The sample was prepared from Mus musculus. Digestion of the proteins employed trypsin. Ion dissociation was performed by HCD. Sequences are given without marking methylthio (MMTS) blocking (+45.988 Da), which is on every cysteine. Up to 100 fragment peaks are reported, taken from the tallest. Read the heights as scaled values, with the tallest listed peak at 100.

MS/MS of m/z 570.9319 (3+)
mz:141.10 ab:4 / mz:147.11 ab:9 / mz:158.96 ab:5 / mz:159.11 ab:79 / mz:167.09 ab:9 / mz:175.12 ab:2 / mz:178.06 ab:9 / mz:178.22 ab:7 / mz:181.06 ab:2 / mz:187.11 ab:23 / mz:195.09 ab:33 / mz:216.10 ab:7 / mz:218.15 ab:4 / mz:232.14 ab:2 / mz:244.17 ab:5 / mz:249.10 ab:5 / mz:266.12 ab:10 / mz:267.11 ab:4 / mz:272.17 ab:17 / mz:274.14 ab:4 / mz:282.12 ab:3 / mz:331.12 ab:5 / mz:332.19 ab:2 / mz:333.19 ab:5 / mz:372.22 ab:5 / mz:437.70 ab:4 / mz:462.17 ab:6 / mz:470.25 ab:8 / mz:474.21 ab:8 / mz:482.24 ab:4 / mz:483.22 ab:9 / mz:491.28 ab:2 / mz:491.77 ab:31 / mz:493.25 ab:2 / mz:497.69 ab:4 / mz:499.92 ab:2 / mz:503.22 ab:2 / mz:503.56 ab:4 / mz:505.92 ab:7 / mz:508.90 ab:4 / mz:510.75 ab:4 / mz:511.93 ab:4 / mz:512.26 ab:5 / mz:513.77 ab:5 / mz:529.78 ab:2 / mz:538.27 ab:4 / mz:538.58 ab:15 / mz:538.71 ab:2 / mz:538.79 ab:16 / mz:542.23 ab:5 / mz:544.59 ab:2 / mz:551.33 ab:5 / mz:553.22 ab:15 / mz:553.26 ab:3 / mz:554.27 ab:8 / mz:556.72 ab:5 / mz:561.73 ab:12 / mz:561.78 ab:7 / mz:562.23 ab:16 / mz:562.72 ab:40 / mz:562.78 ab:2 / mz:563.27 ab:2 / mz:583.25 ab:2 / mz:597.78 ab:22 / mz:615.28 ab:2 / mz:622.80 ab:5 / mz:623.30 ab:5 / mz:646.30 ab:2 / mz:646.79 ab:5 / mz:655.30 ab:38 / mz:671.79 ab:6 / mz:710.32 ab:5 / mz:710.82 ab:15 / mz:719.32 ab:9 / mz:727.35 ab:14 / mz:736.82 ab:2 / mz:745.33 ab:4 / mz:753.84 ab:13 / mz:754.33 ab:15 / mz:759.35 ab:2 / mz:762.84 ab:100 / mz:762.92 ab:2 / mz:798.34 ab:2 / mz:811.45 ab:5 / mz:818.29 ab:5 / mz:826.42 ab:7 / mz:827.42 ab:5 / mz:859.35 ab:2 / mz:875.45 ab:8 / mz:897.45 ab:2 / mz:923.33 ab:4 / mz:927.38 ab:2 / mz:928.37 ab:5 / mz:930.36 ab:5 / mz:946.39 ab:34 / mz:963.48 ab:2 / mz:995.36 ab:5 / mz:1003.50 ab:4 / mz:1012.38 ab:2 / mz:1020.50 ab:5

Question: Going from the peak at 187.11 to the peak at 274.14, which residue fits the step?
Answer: The two peaks differ by 87.03; this matches serine (S), residue mass 87.03.

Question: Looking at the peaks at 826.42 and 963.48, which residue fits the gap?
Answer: Spacing 137.06 -> histidine (H), residue mass 137.06.

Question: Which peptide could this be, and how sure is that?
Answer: SVSQDSSGHVEQHTGR [confident, 99%]

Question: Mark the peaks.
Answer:
- 762.84: y14 2+
- 159.11: a2
- 655.30: y12 2+
- 195.09: int. GH
- 187.11: b2
- 597.78: y11 2+
- 754.33: y14-NH3 2+
- 710.82: y13-NH3 2+
- 727.35: y6
- 753.84: y14-H2O 2+
- 266.12: int. QH
- 167.09: int. GH-CO
- 719.32: y13 2+
- 470.25: y4
- 554.27: y10 2+
- 216.10: int. SQ
- 826.42: y7
- 331.12: int. SQD
- 710.32: y6-NH3
- 333.19: y3
- 1020.50: y9
- 508.90: y14 3+
- 482.24: y8 2+
- 510.75: y9 2+
- 274.14: b3
- 282.12: int. SGH
- 175.12: y1
- 646.30: y12-H2O 2+
- 232.14: y2
- 963.48: y8